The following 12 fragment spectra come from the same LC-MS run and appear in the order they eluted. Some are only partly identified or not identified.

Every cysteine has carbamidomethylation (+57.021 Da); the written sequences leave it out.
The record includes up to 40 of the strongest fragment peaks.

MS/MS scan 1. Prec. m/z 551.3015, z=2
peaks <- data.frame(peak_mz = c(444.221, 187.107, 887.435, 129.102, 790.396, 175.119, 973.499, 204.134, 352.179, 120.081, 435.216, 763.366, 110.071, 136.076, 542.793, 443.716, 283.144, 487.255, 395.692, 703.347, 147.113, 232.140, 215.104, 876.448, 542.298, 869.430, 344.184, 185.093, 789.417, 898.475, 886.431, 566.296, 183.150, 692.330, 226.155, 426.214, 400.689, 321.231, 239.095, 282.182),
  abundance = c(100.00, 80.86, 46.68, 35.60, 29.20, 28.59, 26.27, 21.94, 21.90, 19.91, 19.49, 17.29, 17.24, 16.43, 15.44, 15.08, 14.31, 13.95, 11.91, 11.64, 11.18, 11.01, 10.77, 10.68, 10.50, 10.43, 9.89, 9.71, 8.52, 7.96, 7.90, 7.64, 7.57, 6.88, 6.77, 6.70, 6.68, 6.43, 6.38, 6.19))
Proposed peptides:
* KPLALMEDGK: almost certain
Molecular formula: C48H84N12O15S
Theoretical neutral mass: 1100.5900 Da
Precursor mass error: -1.4 ppm
Bond coverage: 6 of 9
Fragment annotation:
129.102,y1-18
147.113,y1
187.107,y2-17
204.134,y2
226.155,b2
282.182,internal-PLA
321.231,b3-18
487.255,y9(2+)
542.298,precursor-18(2+)
542.793,precursor-17(2+)
692.330,y6
763.366,y7
876.448,y8
898.475,b8
973.499,y9

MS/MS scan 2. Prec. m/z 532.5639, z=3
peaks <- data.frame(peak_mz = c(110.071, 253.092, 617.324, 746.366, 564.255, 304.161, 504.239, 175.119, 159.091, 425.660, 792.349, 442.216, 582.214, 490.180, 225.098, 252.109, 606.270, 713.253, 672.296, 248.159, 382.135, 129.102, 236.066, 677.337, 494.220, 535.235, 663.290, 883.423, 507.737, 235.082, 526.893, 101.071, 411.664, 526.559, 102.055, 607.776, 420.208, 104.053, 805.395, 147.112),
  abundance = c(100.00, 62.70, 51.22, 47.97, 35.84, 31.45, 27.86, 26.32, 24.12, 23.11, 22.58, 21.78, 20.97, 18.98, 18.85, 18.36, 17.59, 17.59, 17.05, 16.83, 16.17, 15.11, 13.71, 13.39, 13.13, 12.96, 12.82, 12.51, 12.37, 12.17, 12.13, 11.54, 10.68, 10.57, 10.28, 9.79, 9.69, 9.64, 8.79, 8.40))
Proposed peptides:
* DHEAEMHELAEER: almost certain
Molecular formula: C64H98N20O26S
Theoretical neutral mass: 1594.6682 Da
Precursor mass error: +1.1 ppm
Bond coverage: 10 of 12
Fragment annotation:
102.055,imm. E
104.053,imm. M
110.071,imm. H
175.119,y1
225.098,a2
235.082,b2-18
253.092,b2
304.161,y2
382.135,b3
425.660,b7(2+)
442.216,y7(2+)
490.180,b8(2+)
494.220,y12(3+)
504.239,y4
507.737,y8(2+)
526.559,precursor-18(3+)
526.893,precursor-18(3+) M+1
582.214,b5
607.776,y10(2+)
617.324,y5
663.290,y11-18(2+)
672.296,y11(2+)
713.253,b6
746.366,y6
883.423,y7
Likely co-fragmented peptide: NHPTNIQWADGDTK [z=3] - y1 147.112, y2 248.159, b2 252.109, y4 420.208, y5 535.235, b5 564.255, y6 606.270, b6 677.337, y7 792.349, b7 805.395

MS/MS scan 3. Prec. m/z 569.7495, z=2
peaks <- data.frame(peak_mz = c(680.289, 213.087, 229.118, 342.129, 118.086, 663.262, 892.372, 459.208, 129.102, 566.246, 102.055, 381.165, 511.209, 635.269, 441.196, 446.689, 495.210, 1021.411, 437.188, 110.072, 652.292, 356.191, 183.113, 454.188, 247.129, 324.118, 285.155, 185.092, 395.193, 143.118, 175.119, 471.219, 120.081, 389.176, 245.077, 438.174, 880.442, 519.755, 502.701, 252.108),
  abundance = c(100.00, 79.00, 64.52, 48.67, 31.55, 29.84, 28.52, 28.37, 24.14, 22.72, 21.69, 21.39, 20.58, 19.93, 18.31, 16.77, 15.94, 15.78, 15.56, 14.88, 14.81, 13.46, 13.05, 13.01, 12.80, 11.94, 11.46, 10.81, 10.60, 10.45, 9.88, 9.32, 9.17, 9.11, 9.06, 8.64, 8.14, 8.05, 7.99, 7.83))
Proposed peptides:
* GWHNANPDEV: almost certain
Molecular formula: C49H67N15O17
Theoretical neutral mass: 1137.4839 Da
Precursor mass error: +0.4 ppm
Bond coverage: 7 of 9
Fragment annotation:
102.055,imm. E
110.072,imm. H
118.086,y1
185.092,internal-PD-28
213.087,internal-PD
229.118,y2-18
245.077,internal-DE
247.129,y2
252.108,internal-HN
324.118,internal-PDE-18
342.129,internal-PDE
381.165,b3
389.176,b7(2+)
437.188,internal-HNAN
438.174,b8-17(2+)
441.196,y4-18
446.689,b8(2+)
459.208,y4
495.210,b4
502.701,b9-17(2+)
511.209,b9(2+)
566.246,b5
652.292,a6
663.262,b6-17
680.289,b6
892.372,b8
1021.411,b9

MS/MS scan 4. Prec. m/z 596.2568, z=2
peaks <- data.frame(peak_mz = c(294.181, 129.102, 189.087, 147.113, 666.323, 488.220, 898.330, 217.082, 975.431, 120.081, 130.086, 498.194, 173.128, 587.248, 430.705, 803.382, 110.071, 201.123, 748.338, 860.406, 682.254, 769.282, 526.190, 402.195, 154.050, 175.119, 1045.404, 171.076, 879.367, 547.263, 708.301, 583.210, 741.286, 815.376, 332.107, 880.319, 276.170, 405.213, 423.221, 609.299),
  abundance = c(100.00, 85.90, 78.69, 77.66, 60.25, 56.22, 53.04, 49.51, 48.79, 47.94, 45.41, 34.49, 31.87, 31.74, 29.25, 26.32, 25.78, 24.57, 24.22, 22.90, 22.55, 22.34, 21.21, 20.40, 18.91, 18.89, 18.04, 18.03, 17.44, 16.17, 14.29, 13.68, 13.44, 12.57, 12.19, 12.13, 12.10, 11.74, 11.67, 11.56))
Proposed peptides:
* SEDGHGWEFK: almost certain
Molecular formula: C53H70N14O18
Theoretical neutral mass: 1190.4993 Da
Precursor mass error: -0.2 ppm
Bond coverage: 8 of 9
Fragment annotation:
110.071,imm. H
120.081,imm. F
129.102,y1-18
130.086,y1-17
147.113,y1
189.087,a2
217.082,b2
276.170,y2-18
294.181,y2
332.107,b3
402.195,y6(2+)
405.213,y3-18
423.221,y3
430.705,y7(2+)
488.220,y8(2+)
498.194,a5
526.190,b5
583.210,b6
587.248,precursor-18(2+)
609.299,y4
666.323,y5
769.282,b7
803.382,y6
860.406,y7
880.319,b8-18
898.330,b8
975.431,y8
1045.404,b9

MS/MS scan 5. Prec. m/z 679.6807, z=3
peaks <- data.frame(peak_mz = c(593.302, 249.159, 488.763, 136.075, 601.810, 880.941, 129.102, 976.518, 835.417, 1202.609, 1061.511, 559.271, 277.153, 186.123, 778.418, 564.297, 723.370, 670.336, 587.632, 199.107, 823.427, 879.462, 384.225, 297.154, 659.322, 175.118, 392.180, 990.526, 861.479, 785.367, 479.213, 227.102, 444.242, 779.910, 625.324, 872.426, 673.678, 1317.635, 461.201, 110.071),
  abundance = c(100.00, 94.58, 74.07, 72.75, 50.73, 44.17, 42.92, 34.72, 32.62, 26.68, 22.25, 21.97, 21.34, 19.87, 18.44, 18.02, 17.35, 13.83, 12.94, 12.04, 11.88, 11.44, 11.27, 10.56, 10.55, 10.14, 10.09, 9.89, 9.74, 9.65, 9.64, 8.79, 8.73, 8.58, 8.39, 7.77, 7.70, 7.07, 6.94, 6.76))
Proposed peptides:
* YIDSLKDPEPTGKPYSAR: almost certain
Molecular formula: C91H141N23O30
Theoretical neutral mass: 2036.0215 Da
Precursor mass error: -0.6 ppm
Bond coverage: 12 of 17
Fragment annotation:
136.075,imm. Y
175.118,y1
186.123,internal-GK
199.107,internal-PT
227.102,internal-PE
249.159,a2
277.153,b2
297.154,y5(2+)
384.225,internal-PTGK
392.180,b3
444.242,internal-DSLK
461.201,b4-18
479.213,b4
488.763,y9(2+)
587.632,y16(3+)
593.302,y5
601.810,y11(2+)
625.324,y17(3+)
659.322,y12(2+)
673.678,precursor-18(3+)
723.370,y13(2+)
778.418,y7
779.910,y14(2+)
823.427,y15(2+)
835.417,b7
872.426,y16-17(2+)
879.462,y8
880.941,y16(2+)
976.518,y9
1061.511,b9
1202.609,y11
1317.635,y12

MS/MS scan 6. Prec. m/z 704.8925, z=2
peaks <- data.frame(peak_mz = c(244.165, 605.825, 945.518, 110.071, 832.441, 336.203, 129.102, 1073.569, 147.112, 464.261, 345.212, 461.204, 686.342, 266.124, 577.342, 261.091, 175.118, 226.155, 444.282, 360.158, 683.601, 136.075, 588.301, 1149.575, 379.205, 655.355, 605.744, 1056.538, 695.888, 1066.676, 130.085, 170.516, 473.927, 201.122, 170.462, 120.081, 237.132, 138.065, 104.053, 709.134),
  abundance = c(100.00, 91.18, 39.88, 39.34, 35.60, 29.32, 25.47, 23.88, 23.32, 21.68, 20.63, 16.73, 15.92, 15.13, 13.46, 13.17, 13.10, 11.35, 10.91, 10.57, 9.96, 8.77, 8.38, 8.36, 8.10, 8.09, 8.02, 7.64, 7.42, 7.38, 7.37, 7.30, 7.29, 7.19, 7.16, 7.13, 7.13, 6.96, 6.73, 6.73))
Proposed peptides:
* VVHQIGSVEEAIK: almost certain
Molecular formula: C62H105N17O20
Theoretical neutral mass: 1407.7722 Da
Precursor mass error: -1.2 ppm
Bond coverage: 7 of 12
Fragment annotation:
110.071,imm. H
129.102,y1-18
130.085,y1-17
147.112,y1
237.132,internal-VH
266.124,internal-HQ
336.203,b3
379.205,y7-18(2+)
464.261,b4
577.342,b5
605.825,y11(2+)
655.355,y12(2+)
695.888,precursor-18(2+)
832.441,y8
945.518,y9
1056.538,y10-17
1073.569,y10
1149.575,b11

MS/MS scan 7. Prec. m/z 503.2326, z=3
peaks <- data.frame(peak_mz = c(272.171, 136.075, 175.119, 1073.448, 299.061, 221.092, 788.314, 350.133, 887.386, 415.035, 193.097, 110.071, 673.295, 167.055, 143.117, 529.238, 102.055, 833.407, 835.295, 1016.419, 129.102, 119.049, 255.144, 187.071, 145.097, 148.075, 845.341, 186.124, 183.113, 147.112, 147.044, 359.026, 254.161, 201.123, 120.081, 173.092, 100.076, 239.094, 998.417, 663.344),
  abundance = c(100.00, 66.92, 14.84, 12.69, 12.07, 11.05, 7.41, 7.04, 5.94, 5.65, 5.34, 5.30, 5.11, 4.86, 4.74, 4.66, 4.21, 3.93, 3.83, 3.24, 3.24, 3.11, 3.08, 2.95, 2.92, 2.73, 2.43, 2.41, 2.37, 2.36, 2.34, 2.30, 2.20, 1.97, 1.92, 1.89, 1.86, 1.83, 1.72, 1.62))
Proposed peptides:
* YGEVDGSHYLDPR: highly likely
Molecular formula: C66H94N18O23
Theoretical neutral mass: 1506.6739 Da
Precursor mass error: +1.4 ppm
Bond coverage: 5 of 12
Fragment annotation:
102.055,imm. E
110.071,imm. H
136.075,imm. Y
175.119,y1
187.071,internal-GE
193.097,a2
221.092,b2
254.161,y2-18
255.144,y2-17
272.171,y2
350.133,b3
529.238,internal-HYLD
663.344,y5
845.341,b8

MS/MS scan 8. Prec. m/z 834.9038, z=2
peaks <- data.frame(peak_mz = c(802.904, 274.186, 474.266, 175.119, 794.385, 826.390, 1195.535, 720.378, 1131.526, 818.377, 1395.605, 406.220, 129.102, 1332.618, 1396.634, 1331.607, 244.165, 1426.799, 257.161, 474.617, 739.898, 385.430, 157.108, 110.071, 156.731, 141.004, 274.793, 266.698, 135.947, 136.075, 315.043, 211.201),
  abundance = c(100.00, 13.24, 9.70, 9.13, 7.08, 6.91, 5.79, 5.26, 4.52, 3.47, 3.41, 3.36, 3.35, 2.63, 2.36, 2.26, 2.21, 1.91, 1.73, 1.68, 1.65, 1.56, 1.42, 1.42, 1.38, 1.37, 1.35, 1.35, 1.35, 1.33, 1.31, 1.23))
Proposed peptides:
* RGGYM(+15.99)EVTGLDAEVR: about even
Fragment annotation:
136.075,imm. Y
157.108,y1-18
175.119,y1
257.161,y2-17
274.186,y2
474.266,y4
802.904,precursor-64(2+)
826.390,precursor-17(2+)
1195.535,b11
1395.605,b13

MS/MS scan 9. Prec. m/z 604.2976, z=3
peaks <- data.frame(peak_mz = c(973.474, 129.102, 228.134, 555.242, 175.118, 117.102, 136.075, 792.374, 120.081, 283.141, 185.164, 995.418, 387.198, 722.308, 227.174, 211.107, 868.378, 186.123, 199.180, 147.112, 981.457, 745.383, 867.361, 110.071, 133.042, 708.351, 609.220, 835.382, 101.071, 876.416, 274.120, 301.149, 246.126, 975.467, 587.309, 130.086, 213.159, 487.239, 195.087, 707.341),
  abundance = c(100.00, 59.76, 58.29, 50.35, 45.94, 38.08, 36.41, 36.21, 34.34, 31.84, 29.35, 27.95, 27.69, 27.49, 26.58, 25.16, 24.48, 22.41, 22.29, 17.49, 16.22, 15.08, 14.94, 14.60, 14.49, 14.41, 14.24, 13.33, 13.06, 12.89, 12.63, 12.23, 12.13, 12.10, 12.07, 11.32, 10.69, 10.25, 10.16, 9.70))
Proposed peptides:
* VQYFDGKPMSATVPDR: highly likely
Molecular formula: C80H123N21O25S
Theoretical neutral mass: 1809.8720 Da
Precursor mass error: -0.6 ppm
Bond coverage: 7 of 15
Fragment annotation:
101.071,imm. Q
120.081,imm. F
136.075,imm. Y
175.118,y1
186.123,internal-GK
211.107,b2-17
228.134,b2
301.149,internal-DGK
387.198,y3
487.239,y9(2+)
587.309,y5
745.383,y7
792.374,y14(2+)
876.416,y8
973.474,y9

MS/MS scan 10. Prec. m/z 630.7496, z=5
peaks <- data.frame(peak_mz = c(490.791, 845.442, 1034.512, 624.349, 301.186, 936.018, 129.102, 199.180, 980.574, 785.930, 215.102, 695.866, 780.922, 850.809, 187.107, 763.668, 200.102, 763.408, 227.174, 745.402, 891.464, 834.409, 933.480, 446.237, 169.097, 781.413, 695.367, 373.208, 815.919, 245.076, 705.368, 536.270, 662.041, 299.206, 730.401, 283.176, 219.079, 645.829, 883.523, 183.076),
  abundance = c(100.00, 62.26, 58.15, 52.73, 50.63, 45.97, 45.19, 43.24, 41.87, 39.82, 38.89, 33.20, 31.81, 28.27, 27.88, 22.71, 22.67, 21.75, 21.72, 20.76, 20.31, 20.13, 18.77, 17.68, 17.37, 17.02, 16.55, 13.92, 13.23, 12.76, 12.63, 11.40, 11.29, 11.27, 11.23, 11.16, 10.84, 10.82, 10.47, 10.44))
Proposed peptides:
* VDEQKPPGITTLPGKVDEHKPPGITTLPGK: highly likely
Molecular formula: C141H233N37O44
Theoretical neutral mass: 3148.7132 Da
Precursor mass error: -0.5 ppm
Bond coverage: 8 of 29
Fragment annotation:
129.102,y1-18
187.107,a2
215.102,b2
245.076,internal-DE
283.176,y3-18
301.186,y3
373.208,internal-GITT
490.791,y10(2+)
624.349,y18(3+)
662.041,y19(3+)
745.402,y14(2+)
785.930,y15-18(2+)
850.809,y25(3+)
883.523,y9
936.018,y18(2+)
980.574,y10

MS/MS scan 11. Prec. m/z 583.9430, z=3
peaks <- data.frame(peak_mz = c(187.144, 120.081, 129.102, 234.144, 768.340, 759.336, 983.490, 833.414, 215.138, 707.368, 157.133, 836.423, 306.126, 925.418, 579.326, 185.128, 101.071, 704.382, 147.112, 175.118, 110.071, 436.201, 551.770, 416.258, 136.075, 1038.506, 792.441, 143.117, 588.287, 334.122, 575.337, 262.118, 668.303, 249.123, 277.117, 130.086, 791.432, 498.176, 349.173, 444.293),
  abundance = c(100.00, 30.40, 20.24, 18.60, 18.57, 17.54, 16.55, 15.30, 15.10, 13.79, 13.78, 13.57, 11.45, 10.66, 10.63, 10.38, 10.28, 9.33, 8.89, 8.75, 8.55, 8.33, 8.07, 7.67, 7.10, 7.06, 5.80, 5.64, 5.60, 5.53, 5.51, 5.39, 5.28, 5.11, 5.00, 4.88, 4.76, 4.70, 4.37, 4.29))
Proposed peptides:
* TIEACHIDNIFSDSK: almost certain
Molecular formula: C74H116N20O27S
Theoretical neutral mass: 1748.8039 Da
Precursor mass error: +1.8 ppm
Bond coverage: 9 of 14
Fragment annotation:
110.071,imm. H
120.081,imm. F
129.102,y1-18
130.086,y1-17
147.112,y1
187.144,a2
215.138,b2
234.144,y2
349.173,y3
436.201,y4
498.176,internal-EACH
588.287,y10(2+)
668.303,y11(2+)
759.336,y13-18(2+)
768.340,y13(2+)
925.418,y8
1038.506,y9
Likely co-fragmented peptide: ALFEQYGAIR [z=2] - y1 175.118, b2 185.128, y4 416.258, y5 579.326, y7 836.423, y8 983.490

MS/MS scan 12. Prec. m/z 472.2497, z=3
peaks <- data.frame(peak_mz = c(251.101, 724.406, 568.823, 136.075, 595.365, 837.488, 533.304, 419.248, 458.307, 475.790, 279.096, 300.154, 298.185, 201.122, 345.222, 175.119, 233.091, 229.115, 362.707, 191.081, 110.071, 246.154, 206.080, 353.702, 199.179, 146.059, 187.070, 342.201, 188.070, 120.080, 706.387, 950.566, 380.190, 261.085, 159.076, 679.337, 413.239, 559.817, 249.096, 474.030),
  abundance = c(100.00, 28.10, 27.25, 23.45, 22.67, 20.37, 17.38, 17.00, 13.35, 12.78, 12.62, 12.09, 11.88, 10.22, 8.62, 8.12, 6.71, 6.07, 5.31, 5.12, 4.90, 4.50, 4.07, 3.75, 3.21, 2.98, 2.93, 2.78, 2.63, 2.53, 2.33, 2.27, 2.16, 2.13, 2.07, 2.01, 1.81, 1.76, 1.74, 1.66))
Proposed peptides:
* DYADILEHLVAR: almost certain
Molecular formula: C63H99N17O20
Theoretical neutral mass: 1413.7252 Da
Precursor mass error: +1.4 ppm
Bond coverage: 10 of 11
Fragment annotation:
110.071,imm. H
136.075,imm. Y
159.076,internal-AD-28
175.119,y1
187.070,internal-AD
201.122,internal-DI-28
229.115,internal-DI
246.154,y2
251.101,a2
261.085,b2-18
279.096,b2
298.185,y5(2+)
300.154,internal-ADI
342.201,internal-DIL
345.222,y3
353.702,y6-18(2+)
362.707,y6(2+)
380.190,internal-LEH
413.239,internal-ADIL
419.248,y7(2+)
458.307,y4
475.790,y8(2+)
533.304,y9(2+)
559.817,y10-18(2+)
568.823,y10(2+)
595.365,y5
724.406,y6
837.488,y7
950.566,y8

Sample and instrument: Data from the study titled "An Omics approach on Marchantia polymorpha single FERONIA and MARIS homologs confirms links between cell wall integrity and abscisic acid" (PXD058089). organism=Marchantia polymorpha. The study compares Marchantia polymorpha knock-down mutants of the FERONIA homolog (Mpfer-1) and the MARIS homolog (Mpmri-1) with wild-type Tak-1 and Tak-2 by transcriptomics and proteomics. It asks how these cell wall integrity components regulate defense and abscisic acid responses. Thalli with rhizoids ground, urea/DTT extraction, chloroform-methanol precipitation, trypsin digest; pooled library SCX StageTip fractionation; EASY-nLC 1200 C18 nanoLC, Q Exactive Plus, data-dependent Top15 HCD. Recorded for this sample: run type: fraction series; material: thallus with rhizoids; pooled conditions: Tak-1, Tak-2, Mpfer-1, Mpmri-1; extract: strong cation exchange fractionation; fraction: SCX fraction 8. Enzyme used for proteolysis: trypsin. MS/MS on Q Exactive Plus, fragmentation by HCD.